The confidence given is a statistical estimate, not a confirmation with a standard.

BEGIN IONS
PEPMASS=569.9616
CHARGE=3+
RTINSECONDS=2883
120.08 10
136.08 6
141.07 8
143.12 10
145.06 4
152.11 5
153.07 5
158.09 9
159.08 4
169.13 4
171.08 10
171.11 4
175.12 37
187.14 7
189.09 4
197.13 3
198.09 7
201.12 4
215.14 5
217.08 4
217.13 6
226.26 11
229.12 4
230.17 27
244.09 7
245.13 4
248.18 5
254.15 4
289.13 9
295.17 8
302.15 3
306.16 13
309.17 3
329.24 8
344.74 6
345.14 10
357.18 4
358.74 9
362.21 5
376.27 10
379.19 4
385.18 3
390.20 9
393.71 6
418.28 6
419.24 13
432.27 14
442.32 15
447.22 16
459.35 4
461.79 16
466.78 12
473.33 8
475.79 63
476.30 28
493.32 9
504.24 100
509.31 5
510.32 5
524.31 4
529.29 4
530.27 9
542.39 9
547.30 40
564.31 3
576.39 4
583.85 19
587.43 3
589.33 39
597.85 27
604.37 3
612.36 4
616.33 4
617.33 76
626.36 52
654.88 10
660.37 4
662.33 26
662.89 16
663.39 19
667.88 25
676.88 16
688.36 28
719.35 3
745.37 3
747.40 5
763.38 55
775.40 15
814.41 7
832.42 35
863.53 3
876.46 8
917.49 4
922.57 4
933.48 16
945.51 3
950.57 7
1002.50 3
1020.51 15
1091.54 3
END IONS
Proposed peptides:
- [TMT6plex]-C[Carbamidomethyl]GGIASGLTDQLMR, high
Mods: a TMT 6/10/11-plex tag on the N-terminus and carbamidomethylation on C1 | Elemental formula: C67[13C]4H123N20[15N]O23S2 | Precursor error: -1.0 ppm | Cleavages seen: 13 of 13 | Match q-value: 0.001 | Protein: Nucleolysin TIAR (TIAL1, Q01085) | Protein positions: 209-222 | Measured neutral mass: 1706.863 Da | Peptide ends: one end was not made by the enzyme
Annotated peaks: b3 504.24, b4 617.33, y6 763.38, y4 547.30, a4 589.33, y1 175.12, b7 832.42, b5 688.36, intact tag 230.17, y5 662.33, y8 933.48, b2 447.22, b6 775.40, y9 1020.51, y3 419.24, y2 306.16, internal GI-CO 143.12, internal TDQ 345.14, y2-NH3 289.13, b1 390.20, y4-NH3 530.27, y1-NH3 158.09, y7 876.46, internal AS-H2O 141.07, b7-H2O 814.41, internal DQ 244.09, internal LT-CO 187.14, internal LM-CO 217.13, internal LT 215.14, a1 362.21, a6 747.40, internal TD 217.08, y4-H2O 529.29, a5 660.37, internal DQL 357.18, internal TD-CO 189.09, internal LM 245.13, internal AS 159.08, internal GI 171.11, internal SG 145.06, y9-H2O 1002.50, internal LT-H2O 197.13, y10 1091.54, y6-H2O 745.37

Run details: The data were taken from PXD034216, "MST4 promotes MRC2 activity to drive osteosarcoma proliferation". The biological material was derived from Homo sapiens. Conditions of this sample: strain: SaOS-2; material: osteosarcoma cells; tmt mix: MST4 overexpression and empty vector control, three replicates each. The digesting enzyme was trypsin. MS/MS on Orbitrap Fusion, fragmentation by HCD.